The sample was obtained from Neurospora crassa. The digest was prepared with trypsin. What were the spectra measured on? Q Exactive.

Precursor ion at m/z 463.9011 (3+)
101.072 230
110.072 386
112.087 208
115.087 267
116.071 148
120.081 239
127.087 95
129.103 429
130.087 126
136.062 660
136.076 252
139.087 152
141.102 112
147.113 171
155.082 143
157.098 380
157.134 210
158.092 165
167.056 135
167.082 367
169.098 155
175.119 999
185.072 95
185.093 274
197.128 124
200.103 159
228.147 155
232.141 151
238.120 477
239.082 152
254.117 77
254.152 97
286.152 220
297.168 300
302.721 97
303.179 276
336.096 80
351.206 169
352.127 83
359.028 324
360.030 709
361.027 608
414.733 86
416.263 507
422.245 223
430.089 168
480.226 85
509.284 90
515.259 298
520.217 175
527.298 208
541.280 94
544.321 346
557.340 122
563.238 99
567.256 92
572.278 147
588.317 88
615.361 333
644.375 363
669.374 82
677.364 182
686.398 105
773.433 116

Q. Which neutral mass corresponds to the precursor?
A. 1388.681 Da, obtained as 3 × (m/z − 1.00728).

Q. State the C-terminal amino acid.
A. R, that is, arginine.

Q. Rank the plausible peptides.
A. ALS[+79.9663]PAPSAAQLQR
Estimated confidence: 99%

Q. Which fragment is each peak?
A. 175.119 [y1], 416.263 [y3], 544.321 [y4], 615.361 [y5], 303.179 [y2], 101.072 [imm(Q)], 422.245 [b5-H3PO4], 286.152 [y2-NH3], 157.134 [a2], 527.298 [y4-NH3], 112.087 [imm(R-NH3)], 677.364 [b8-H3PO4], 520.217 [b5], 351.206 [b4-H3PO4], 158.092 [y1-NH3], 773.433 [y7], 686.398 [y6], 254.152 [b3-H3PO4], 352.127 [b3], 669.374 [y6-NH3], 336.096 [int(S[+79.9663]PA)]

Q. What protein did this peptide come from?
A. Transmembrane domain transporter (NCU03783, Q1K7A0), residues 124 to 136.

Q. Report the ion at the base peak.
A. The identity of the m/z 175.119 peak is y1: the last residue (R), charge 1+.

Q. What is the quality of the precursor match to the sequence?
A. Theory gives m/z 463.9011; the error is then +0.1 ppm.